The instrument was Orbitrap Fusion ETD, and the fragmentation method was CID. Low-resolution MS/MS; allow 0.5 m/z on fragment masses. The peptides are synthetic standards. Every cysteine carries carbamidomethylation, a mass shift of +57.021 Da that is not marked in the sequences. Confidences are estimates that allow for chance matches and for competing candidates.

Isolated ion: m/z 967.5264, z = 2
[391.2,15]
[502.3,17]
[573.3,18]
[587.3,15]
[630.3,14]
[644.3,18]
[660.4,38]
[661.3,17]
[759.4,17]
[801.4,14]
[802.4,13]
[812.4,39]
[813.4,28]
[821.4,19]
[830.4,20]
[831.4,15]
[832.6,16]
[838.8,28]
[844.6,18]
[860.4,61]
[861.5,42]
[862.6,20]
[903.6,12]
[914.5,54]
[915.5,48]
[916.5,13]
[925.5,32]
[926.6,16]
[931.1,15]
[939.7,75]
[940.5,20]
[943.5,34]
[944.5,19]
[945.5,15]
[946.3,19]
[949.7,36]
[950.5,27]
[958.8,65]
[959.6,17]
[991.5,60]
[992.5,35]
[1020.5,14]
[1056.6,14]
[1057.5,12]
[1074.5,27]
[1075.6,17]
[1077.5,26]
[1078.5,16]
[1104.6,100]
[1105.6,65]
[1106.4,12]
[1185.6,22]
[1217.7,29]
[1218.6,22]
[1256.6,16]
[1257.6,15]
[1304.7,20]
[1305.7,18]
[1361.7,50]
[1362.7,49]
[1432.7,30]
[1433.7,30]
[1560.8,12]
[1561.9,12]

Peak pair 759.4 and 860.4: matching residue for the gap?
Here the gap is 101.0, a match for threonine (T) with its residue mass of 101.0.

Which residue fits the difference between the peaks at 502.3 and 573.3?
Delta = 71.0; match: alanine (A) (residue mass 71.0).

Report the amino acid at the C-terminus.
Lysine, i.e. K.

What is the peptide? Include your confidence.
* PLYQAGSILMTVNTLQGK	99%

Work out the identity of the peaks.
{"b4": 502.3, "b5": 573.3, "b6": 630.3, "y6": 660.4, "y6 M+1": 661.3, "y7": 759.4, "b8-H2O": 812.4, "b8": 830.4, "y8": 860.4, "y8 M+1": 861.5, "b9-H2O": 925.5, "b9-H2O M+1": 926.6, "b9": 943.5, "b9 M+1": 944.5, "p-H2O^2": 958.8, "y9": 991.5, "y9 M+1": 992.5, "b10-H2O": 1056.6, "b10": 1074.5, "b10 M+1": 1075.6, "y10": 1104.6, "y10 M+1": 1105.6, "y11": 1217.7, "y11 M+1": 1218.6, "b12-H2O": 1256.6, "y12": 1304.7, "y12 M+1": 1305.7, "y13": 1361.7, "y13 M+1": 1362.7, "y14": 1432.7, "y14 M+1": 1433.7, "y15": 1560.8, "y15 M+1": 1561.9}

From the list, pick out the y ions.
y6, y7, y8, y9, y10, y11, y12, y13, y14 and y15.

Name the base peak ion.
The peak at m/z 1104.6 is the ion y10, which here means the last 10 residues (LMTVNTLQGK), charge 1+.

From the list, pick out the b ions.
b4, b5, b6, b8, b9 and b10.